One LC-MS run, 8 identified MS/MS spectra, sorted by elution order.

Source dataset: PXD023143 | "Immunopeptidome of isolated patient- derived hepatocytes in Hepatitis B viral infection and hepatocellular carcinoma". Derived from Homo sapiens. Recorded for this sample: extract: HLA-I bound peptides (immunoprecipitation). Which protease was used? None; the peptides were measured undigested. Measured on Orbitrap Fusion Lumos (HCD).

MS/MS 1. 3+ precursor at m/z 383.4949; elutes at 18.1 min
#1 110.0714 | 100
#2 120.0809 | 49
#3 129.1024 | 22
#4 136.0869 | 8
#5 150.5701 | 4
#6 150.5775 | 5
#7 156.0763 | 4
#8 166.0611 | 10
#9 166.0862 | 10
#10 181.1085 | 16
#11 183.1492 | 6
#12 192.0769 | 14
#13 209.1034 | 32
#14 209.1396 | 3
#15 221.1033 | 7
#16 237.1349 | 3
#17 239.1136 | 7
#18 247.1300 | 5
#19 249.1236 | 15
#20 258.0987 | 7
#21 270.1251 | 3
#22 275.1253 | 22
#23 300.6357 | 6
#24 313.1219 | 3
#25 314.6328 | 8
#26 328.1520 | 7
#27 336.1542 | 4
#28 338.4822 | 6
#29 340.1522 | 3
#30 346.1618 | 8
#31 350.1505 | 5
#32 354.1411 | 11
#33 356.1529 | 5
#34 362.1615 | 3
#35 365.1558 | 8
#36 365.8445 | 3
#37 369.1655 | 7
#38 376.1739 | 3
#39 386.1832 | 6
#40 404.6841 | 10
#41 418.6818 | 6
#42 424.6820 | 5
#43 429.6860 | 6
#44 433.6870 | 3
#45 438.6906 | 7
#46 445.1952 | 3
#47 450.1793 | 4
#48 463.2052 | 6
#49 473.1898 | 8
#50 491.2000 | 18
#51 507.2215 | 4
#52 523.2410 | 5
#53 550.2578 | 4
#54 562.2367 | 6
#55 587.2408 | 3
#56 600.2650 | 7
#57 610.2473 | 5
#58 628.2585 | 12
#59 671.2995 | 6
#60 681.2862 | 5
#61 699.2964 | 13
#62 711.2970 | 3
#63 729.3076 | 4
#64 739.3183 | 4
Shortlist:
  AHHTDHHM[Oxidation]F | 99%
Calculated mass: 1147.4618 Da | Mass error: +1.0 ppm | Intensity explained: 63% | Stretches of unproven order: A1-H2, T4-D5
Interpreted peaks:
110.07  Imm-H
120.08  Imm-F
166.09  y(1)
181.11  a(2)
209.10  b(2)
221.10  internal HT-H2O
239.11  internal HT
247.13  internal HH-CO
249.12  y(2)-CH4SO
275.13  internal HH
313.12  y(2)
328.15  b(3)-H2O
346.16  b(3)
350.15  b(6)^2
354.14  internal HTD
362.16  prec-CH4SO^3
376.17  internal HHT
386.18  y(3)-CH4SO
418.68  b(7)^2
450.18  y(3)
491.20  internal HHTD
523.24  y(4)-CH4SO
562.24  b(5)
587.24  y(4)
671.30  a(6)
681.29  b(6)-H2O
699.30  b(6)
739.32  y(6)-CH4SO

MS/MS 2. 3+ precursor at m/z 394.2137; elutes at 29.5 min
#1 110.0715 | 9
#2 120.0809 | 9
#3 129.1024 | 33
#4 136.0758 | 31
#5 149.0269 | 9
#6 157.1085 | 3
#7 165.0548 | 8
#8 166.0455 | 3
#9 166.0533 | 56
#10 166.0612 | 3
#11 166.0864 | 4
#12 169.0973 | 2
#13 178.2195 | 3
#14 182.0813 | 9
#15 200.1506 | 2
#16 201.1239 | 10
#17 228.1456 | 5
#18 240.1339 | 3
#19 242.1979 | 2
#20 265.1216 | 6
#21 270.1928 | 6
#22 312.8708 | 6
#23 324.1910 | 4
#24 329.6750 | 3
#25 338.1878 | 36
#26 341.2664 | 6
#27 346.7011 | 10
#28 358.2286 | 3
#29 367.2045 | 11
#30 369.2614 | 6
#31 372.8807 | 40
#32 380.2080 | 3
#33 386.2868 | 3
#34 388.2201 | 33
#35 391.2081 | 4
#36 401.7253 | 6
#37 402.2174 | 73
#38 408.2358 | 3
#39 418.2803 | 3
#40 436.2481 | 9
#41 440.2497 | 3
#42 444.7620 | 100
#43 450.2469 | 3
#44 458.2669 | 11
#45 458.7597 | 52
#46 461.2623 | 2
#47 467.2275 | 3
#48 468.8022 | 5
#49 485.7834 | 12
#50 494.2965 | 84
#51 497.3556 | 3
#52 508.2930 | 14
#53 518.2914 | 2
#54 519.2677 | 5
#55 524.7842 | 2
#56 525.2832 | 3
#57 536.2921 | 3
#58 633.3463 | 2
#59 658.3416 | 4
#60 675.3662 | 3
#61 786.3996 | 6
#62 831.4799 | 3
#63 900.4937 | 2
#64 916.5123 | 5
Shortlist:
  RAYQRQLVM[Oxidation] | 99%
Calculated mass: 1179.6183 Da | Mass error: +0.9 ppm | Intensity explained: 44% | Stretches of unproven order: R1-A2
Interpreted peaks:
136.08  Imm-Y
166.05  y(1)
200.15  a(2)
201.12  y(2)-CH4SO
228.15  b(2)
265.12  y(2)
329.68  b(5)-NH3^2
338.19  b(5)^2
372.88  prec-CH4SO^3
391.21  b(3)
402.22  b(6)^2
450.25  b(7)-NH3^2
458.76  b(7)^2
508.29  b(8)^2
519.27  b(4)
658.34  b(5)-NH3
675.37  b(5)
786.40  b(6)-NH3
916.51  b(7)

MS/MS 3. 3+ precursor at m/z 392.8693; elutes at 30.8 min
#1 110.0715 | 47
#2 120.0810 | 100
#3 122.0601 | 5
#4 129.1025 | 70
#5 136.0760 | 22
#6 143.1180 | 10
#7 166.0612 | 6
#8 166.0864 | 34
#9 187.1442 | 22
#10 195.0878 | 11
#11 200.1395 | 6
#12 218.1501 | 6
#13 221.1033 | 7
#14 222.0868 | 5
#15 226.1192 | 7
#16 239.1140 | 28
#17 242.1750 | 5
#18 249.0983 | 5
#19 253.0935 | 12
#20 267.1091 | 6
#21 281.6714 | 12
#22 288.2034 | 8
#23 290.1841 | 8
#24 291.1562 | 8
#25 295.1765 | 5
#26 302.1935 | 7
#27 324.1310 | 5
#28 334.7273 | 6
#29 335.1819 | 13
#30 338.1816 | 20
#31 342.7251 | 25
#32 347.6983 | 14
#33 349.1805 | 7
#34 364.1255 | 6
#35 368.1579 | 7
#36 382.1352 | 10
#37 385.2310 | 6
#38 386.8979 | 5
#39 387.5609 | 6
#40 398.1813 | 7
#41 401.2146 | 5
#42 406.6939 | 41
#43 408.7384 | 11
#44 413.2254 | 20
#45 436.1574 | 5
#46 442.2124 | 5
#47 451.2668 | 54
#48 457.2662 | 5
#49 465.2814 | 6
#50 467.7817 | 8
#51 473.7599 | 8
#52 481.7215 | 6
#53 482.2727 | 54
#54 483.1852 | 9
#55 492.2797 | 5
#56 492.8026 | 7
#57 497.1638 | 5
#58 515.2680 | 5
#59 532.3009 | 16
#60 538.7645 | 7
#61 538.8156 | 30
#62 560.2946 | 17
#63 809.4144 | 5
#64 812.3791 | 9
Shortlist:
  RQQFHDAKF | 99%
Calculated mass: 1175.5836 Da | Mass error: +2.1 ppm | Intensity explained: 33% | Stretches of unproven order: R1-Q3
Interpreted peaks:
110.07  Imm-H
120.08  Imm-F
166.09  y(1)
324.13  internal HDA
349.18  b(5)^2
385.23  a(3)
398.18  b(6)-NH3^2
406.69  b(6)^2
413.23  b(3)
442.21  b(7)^2
532.30  a(4)
560.29  b(4)
812.38  b(6)
Probably co-isolated: THEDDKYRL (3+, m/z 392.86): b(2) 239.11, y(2) 288.20, b(3) 368.16, y(3) 451.27, b(4) 483.19, y(6) 809.41

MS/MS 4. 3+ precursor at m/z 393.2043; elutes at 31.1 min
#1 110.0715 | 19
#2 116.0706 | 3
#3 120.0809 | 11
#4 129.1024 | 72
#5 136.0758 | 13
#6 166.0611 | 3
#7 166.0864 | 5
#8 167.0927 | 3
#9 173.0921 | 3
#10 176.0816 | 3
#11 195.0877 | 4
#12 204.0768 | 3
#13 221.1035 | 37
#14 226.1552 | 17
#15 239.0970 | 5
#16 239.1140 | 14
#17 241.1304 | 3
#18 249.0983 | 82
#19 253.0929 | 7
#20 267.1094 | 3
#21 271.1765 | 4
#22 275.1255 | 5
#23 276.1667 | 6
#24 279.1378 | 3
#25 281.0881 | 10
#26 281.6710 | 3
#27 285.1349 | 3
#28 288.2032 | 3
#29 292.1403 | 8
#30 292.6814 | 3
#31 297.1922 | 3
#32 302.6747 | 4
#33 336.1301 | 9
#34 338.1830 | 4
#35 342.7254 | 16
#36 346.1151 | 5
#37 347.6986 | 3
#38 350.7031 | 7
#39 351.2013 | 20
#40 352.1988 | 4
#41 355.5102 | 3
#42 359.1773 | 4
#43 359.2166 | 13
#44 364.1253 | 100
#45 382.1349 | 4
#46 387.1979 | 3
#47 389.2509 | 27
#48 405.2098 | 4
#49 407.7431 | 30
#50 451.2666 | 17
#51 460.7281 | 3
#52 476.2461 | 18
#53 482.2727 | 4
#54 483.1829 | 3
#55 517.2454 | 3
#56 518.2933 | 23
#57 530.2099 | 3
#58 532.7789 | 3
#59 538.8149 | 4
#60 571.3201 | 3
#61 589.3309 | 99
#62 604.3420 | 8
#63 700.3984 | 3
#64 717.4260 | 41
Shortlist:
  [Gln->pyro-Glu]-QHDPKAETRL | 99%
Calculated mass: 1176.5887 Da | Mass error: +2.0 ppm | Intensity explained: 63% | Stretches of unproven order: Q1-H2, R9-L10
Interpreted peaks:
110.07  Imm-H
221.10  a(2)
226.16  internal PK
249.10  b(2)
253.09  internal HD
271.18  y(2)-NH3
288.20  y(2)
297.19  internal PKA
336.13  a(3)
346.12  b(3)-H2O
350.70  y(6)-NH3^2
359.22  y(6)^2
364.13  b(3)
387.20  prec-H2O^3
389.25  y(3)
407.74  y(7)^2
518.29  y(4)
571.32  y(5)-H2O
589.33  y(5)
700.40  y(6)-NH3
717.43  y(6)

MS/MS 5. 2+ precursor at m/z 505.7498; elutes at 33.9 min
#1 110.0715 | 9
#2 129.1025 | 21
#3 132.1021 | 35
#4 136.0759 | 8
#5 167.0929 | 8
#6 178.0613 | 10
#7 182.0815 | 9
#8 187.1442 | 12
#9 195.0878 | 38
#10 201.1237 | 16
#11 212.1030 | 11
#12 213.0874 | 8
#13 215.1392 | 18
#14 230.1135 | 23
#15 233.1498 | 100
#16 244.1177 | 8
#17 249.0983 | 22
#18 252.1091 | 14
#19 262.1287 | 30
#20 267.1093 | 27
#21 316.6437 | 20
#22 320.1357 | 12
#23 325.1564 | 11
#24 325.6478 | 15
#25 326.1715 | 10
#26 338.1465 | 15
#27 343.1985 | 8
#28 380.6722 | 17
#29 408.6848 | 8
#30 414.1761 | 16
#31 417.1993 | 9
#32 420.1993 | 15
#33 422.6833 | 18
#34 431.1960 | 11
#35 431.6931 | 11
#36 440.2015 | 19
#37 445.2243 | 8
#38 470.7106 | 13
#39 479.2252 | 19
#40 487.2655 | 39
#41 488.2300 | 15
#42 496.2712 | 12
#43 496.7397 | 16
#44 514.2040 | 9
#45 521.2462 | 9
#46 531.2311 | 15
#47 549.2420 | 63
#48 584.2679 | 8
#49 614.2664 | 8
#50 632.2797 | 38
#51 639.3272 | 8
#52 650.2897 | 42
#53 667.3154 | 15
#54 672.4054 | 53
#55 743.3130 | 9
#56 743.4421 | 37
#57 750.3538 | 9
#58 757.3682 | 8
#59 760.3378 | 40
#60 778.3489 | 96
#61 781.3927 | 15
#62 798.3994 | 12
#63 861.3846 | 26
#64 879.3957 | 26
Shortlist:
  GHGPAETQTL | 99%
Calculated mass: 1009.4829 Da | Mass error: +2.1 ppm | Intensity explained: 58% | Stretches of unproven order: G1-H2, P4-A5
Interpreted peaks:
110.07  Imm-H
132.10  y(1)
167.09  a(2)
195.09  b(2)
212.10  internal TQ-H2O
215.14  y(2)-H2O
230.11  internal TQ
233.15  y(2)
252.11  b(3)
316.64  b(7)-H2O^2
325.65  b(7)^2
343.20  y(3)-H2O
380.67  b(8)-H2O^2
420.20  b(5)
431.20  b(9)-H2O^2
431.69  b(9)-NH3^2
440.20  b(9)^2
496.74  prec-H2O^2
521.25  a(6)
531.23  b(6)-H2O
549.24  b(6)
632.28  b(7)-H2O
650.29  b(7)
750.35  a(8)
760.34  b(8)-H2O
778.35  b(8)
798.40  y(8)-H2O
861.38  b(9)-H2O
879.40  b(9)

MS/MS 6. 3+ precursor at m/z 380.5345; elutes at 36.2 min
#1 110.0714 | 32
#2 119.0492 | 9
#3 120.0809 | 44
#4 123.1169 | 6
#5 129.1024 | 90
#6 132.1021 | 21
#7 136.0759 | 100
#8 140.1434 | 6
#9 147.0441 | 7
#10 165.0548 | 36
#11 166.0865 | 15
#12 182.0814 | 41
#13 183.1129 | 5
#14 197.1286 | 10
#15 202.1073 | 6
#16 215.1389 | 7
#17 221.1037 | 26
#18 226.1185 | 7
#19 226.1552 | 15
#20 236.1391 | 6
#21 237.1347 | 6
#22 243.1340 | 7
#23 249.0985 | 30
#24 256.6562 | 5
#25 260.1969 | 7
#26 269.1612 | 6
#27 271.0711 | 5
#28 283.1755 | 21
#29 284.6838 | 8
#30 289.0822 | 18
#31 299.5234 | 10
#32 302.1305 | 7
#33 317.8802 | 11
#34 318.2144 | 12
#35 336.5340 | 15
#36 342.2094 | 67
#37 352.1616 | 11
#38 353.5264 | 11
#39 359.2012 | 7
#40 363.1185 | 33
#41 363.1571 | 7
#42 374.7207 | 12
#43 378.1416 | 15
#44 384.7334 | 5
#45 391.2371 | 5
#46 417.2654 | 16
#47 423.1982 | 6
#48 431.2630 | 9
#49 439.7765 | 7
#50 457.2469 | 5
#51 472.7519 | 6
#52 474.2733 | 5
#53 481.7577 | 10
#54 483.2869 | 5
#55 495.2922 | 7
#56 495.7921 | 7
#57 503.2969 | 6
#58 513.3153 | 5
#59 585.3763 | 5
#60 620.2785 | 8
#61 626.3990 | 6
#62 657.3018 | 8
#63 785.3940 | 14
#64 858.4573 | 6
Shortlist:
  [Gln->pyro-Glu]-QHENKM[Oxidation]LKL | 98%
Calculated mass: 1138.5805 Da | Mass error: +1.0 ppm | Intensity explained: 16% | Stretches of unproven order: Q1-H2, N4-K5, M6-L7
Interpreted peaks:
110.07  Imm-H
132.10  y(1)
221.10  a(2)
249.10  b(2)
260.20  y(2)
302.13  b(5)-NH3^2
359.20  prec-CH4SO^3
378.14  b(3)
620.28  b(5)

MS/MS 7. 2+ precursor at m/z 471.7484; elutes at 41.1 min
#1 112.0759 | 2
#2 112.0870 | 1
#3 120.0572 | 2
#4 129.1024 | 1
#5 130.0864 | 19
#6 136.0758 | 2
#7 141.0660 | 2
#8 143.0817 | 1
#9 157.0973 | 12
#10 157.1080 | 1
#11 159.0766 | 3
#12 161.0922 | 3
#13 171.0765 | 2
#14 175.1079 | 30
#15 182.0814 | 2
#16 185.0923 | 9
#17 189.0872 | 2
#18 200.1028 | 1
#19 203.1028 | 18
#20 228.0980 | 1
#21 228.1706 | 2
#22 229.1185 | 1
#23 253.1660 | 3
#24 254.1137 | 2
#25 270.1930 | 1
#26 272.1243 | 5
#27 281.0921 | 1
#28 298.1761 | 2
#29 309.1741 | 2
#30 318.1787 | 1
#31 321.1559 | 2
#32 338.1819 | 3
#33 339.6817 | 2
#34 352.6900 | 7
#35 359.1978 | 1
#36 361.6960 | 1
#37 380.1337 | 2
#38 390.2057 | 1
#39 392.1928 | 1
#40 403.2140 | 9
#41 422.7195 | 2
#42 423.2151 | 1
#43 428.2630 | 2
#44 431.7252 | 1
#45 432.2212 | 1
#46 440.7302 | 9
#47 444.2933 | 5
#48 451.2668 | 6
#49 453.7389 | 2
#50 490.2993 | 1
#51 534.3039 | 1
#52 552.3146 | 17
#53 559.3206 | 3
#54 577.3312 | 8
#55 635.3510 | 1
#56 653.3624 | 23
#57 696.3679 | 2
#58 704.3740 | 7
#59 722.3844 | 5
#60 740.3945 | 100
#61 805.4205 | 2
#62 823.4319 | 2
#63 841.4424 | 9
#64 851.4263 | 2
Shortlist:
  TTSTTLRY | 99%
Calculated mass: 941.4818 Da | Mass error: +0.5 ppm | Intensity explained: 66% | Stretches of unproven order: none
Interpreted peaks:
112.09  Imm-R-NH3
136.08  Imm-Y
161.09  internal TS-CO
171.08  internal TS-H2O
175.11  a(2)
182.08  y(1)
185.09  b(2)-H2O
189.09  internal TS
203.10  b(2)
270.19  internal LR
272.12  b(3)-H2O
318.18  y(5)-H2O^2
321.16  y(2)-NH3
338.18  y(2)
361.70  y(6)-H2O^2
451.27  y(3)
534.30  y(4)-H2O
552.31  y(4)
635.35  y(5)-H2O
653.36  y(5)
722.38  y(6)-H2O
740.39  y(6)
823.43  y(7)-H2O
841.44  y(7)

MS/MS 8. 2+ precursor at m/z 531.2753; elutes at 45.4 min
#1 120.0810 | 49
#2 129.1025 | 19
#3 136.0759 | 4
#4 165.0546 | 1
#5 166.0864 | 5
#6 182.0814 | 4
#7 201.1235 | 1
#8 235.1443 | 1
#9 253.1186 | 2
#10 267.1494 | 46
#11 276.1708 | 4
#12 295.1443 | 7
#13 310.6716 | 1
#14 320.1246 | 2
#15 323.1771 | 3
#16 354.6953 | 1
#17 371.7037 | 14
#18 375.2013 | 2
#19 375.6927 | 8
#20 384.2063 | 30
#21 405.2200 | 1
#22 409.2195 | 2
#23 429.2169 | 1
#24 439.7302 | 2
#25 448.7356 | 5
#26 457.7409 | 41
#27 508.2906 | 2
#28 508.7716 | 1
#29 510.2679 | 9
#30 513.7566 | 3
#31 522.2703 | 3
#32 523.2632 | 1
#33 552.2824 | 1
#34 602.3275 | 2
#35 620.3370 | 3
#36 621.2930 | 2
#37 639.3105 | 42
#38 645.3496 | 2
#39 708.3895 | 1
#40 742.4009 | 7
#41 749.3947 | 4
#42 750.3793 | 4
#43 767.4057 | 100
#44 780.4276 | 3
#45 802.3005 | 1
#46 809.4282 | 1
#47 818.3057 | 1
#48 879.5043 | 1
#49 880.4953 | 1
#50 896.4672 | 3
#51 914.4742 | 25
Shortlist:
  FFKERTSF | 99%
Calculated mass: 1060.5342 Da | Mass error: +1.8 ppm | Intensity explained: 82% | Stretches of unproven order: none
Interpreted peaks:
120.08  Imm-F
166.09  y(1)
253.12  y(2)
267.15  a(2)
276.17  internal FK
295.14  b(2)
354.70  b(5)^2
375.20  y(6)-H2O^2
375.69  y(6)-NH3^2
384.21  y(6)^2
405.22  b(6)^2
439.73  b(7)-H2O^2
448.74  b(7)^2
457.74  y(7)^2
510.27  y(4)
522.27  prec-H2O^2
552.28  b(4)
639.31  y(5)
708.39  b(5)
749.39  y(6)-H2O
750.38  y(6)-NH3
767.41  y(6)
809.43  b(6)
896.47  b(7)
914.47  y(7)
Probably co-isolated: FGDPHVRSF (2+, m/z 531.26): b(3) 320.12, y(3) 409.22, y(4) 508.29, y(5) 645.35, y(6) 742.40